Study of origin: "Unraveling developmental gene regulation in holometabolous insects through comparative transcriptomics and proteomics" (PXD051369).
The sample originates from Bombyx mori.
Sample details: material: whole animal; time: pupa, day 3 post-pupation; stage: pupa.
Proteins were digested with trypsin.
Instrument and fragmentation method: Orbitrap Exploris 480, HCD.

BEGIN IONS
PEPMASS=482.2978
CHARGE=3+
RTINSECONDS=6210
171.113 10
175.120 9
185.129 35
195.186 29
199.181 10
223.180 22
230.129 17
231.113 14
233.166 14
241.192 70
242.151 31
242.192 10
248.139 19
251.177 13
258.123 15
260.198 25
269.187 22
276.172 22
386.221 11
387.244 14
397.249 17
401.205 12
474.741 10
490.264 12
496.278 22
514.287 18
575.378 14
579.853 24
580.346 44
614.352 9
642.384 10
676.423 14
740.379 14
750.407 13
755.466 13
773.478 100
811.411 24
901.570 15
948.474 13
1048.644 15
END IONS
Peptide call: (ac)-LLQFKPTTTLIK - 85%; or something unlisted - 15%
Mods: acetylation on the N-terminus
Elemental formula: C69H117N15O18
Error: +1.0 ppm
Bonds covered: 7 of 11
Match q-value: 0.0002
From protein: Fatty acid binding protein (BmFABP2, Q2F5R6)
Residues: 33-44
Taxon: Bombyx mori
Ions assigned:
a2: 241.192
int. LQ: 242.151
b2-H2O: 251.177
y2: 260.198
b2: 269.187
int. FK: 276.172
y7++: 387.244
b3: 397.249
int. PTTT: 401.205
int. PTTTL: 514.287
y5: 575.378
y10-H2O++: 579.853
y10-NH3++: 580.346
y6: 676.423
y7-H2O: 755.466
y7: 773.478
y8: 901.570
y9: 1048.644